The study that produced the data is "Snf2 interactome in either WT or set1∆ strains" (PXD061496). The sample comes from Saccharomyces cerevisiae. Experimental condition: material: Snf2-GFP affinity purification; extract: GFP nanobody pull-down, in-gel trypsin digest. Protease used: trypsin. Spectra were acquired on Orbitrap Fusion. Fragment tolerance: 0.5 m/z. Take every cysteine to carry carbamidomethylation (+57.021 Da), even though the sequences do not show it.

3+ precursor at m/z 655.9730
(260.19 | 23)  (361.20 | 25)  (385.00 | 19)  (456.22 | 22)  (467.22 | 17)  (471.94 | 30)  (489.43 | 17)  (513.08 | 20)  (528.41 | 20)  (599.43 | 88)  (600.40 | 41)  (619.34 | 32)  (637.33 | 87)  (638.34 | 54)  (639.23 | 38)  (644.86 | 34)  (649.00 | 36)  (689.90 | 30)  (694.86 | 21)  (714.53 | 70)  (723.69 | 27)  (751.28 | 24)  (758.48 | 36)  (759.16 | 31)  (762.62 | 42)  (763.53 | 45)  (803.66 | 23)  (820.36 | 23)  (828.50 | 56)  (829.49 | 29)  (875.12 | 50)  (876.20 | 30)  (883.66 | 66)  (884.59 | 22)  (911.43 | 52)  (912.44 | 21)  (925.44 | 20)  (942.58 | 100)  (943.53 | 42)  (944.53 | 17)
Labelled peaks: 260.19 y2, 361.20 b3, 456.22 b7^2, 471.94 y8^2, 513.08 b8^2, 528.41 y9^2, 599.43 y5, 600.40 y5 13C, 619.34 b5-H2O, 637.33 b5, 714.53 y6, 751.28 b6, 803.66 y13^2, 828.50 y7, 829.49 y7 13C, 883.66 y14^2, 911.43 b7, 912.44 b7 13C, 942.58 y8, 943.53 y8 13C
Sequence: SICFENCLNNDPEILK
Probability: 0.99
Precursor mass error: -0.0 ppm
Share of listed intensity explained: 59%
Bonds covered: 10 of 15
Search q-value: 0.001
From protein: SWI/SNF chromatin-remodeling complex subunit SWI1 (SWI1, P09547)
Protein positions: 1252-1267
Protein's organism: Saccharomyces cerevisiae
Precursor neutral mass: 1964.897 Da
Stretches of unproven order: S1-I2, F4-E5, P12-I14, L15-K16